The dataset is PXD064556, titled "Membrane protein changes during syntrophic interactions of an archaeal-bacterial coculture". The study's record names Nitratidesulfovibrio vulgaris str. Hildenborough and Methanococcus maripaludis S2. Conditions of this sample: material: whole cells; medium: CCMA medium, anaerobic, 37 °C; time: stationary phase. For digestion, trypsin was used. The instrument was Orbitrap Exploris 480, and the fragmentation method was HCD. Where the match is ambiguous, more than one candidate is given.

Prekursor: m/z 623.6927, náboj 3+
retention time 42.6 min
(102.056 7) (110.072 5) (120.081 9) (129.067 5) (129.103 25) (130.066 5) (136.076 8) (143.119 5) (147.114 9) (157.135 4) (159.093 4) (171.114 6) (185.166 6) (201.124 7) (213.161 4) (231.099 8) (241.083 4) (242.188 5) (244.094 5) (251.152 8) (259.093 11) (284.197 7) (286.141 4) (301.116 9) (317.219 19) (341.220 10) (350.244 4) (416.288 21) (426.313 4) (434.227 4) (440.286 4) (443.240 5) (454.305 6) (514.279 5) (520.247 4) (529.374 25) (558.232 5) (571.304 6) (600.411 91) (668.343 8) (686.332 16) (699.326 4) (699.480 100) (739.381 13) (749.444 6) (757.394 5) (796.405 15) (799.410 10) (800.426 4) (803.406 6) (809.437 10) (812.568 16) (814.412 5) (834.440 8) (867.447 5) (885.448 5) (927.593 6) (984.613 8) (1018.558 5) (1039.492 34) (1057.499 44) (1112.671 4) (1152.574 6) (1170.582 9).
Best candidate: EEIKWAGAGDIVALVGLK - very high
Molecular formula: C86H141N21O25
Theoretical neutral mass: 1868.0407 Da
Precursor mass error: +8.3 ppm
Residues whose order the peaks leave open: K4-A6, G16-L17
Fragment matches:
* 699.48 = y7+
* 600.41 = y6+
* 1057.50 = b10+
* 1039.49 = b10-H2O+
* 529.37 = y5+
* 129.10 = y1-H2O+
* 416.29 = y4+
* 317.22 = y3+
* 812.57 = y8+
* 796.41 = b7-H2O+
* 739.38 = b6-H2O+
* 259.09 = b2+
* 341.22 = internal-ALVG
* 147.11 = y1+
* 301.12 = internal-GAGD
* 1170.58 = b11+
* 231.10 = a2+
* 668.34 = b5-H2O+
* 984.61 = y10+
* 102.06 = a1+
* 284.20 = internal-IVA
* 1152.57 = b11-H2O+
* 171.11 = internal-VA
* 927.59 = y9+
* 185.17 = internal-IV-CO
* 749.44 = y15++
* 242.19 = y2-H2O+
* 244.09 = internal-AGD
* 885.45 = b8+
* 443.24 = internal-KWAG
* 867.45 = b8-H2O+
* 757.39 = b6+
* 143.12 = internal-VA-CO
* 129.07 = internal-AG
* 814.41 = b7+
* 241.08 = b2-H2O+
* 213.16 = internal-IV
* 350.24 = y7++
* 434.23 = b8-H2O++
* 1112.67 = y12+
* 159.09 = imm. W
* 286.14 = internal-GDI
* 520.25 = b10-H2O++